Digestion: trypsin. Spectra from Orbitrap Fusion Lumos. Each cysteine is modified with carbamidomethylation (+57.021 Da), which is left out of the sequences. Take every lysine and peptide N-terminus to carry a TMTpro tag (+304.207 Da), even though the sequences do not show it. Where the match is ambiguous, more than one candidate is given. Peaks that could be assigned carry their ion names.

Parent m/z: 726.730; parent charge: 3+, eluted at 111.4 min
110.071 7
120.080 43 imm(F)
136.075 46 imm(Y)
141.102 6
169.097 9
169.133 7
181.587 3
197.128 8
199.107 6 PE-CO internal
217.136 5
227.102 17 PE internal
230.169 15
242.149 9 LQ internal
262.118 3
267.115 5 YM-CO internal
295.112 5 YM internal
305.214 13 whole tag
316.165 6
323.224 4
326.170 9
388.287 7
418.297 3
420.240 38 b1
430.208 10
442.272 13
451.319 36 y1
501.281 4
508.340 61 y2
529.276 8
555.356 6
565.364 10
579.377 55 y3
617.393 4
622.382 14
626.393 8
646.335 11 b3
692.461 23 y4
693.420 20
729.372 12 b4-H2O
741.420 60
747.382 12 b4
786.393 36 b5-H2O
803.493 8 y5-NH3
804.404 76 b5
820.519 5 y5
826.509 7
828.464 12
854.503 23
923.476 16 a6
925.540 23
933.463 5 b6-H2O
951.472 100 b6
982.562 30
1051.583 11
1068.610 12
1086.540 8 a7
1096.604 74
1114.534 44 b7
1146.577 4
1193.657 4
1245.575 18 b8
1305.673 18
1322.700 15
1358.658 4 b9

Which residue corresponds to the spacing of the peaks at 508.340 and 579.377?
The peaks are 71.037 apart, matching alanine (A) with residue mass 71.037.

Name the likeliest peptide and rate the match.
DPETGFYMLQLAGK
Chance of being right: 99%

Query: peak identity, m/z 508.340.
The signal at m/z 508.340 corresponds to y2, namely the last 2 residues (GK), charge 1+.

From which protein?
Epiplakin (Eppk1, Q8R0W0), residues 2415 to 2428.

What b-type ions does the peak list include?
b1, b3, b4, b5, b6, b7, b8 and b9.